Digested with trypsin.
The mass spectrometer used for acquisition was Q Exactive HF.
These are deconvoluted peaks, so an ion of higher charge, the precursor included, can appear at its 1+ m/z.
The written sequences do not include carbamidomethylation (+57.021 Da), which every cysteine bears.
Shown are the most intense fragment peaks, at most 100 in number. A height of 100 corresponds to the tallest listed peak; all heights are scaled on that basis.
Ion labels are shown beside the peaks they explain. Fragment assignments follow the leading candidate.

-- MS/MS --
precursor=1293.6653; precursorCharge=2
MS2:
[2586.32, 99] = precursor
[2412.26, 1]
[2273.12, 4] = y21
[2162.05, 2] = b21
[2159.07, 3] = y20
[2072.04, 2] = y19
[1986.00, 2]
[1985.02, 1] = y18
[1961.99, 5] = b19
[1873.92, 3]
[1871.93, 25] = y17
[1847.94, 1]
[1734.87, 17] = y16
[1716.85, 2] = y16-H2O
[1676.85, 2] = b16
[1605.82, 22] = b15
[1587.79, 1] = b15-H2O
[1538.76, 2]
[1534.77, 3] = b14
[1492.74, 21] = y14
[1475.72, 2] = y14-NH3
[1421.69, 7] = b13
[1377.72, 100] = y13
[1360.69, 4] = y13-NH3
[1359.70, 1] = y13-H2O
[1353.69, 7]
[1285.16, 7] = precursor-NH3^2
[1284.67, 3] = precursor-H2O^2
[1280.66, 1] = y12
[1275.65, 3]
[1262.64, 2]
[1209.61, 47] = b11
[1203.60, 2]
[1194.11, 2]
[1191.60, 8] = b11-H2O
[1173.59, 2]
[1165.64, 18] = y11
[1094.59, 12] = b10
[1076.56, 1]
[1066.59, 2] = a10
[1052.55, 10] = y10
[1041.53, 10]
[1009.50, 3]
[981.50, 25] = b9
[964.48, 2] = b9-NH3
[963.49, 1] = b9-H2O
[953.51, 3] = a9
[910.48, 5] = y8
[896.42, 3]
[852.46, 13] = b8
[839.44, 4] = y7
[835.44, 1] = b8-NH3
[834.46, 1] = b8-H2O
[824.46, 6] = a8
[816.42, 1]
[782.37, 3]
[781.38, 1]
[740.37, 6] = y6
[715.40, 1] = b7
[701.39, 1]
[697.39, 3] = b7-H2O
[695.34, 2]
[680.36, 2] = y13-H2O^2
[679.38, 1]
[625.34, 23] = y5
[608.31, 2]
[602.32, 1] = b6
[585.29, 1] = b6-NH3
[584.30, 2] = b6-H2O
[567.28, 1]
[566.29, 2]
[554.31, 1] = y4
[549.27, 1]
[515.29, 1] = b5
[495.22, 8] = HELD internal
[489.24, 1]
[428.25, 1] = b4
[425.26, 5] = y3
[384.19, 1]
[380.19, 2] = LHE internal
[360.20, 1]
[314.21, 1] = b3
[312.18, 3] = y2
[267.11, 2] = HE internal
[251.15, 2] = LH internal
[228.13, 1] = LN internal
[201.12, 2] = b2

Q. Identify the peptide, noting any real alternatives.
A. SLLNSSLHELDPDIAAAVDAELHR (99%)

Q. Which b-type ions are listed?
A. b2, b3, b4, b5, b6, b7, b8, b9, b10, b11, b13, b14, b15, b16, b19 and b21.

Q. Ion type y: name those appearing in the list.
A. y2, y3, y4, y5, y6, y7, y8, y10, y11, y12, y13, y14, y16, y17, y18, y19, y20 and y21.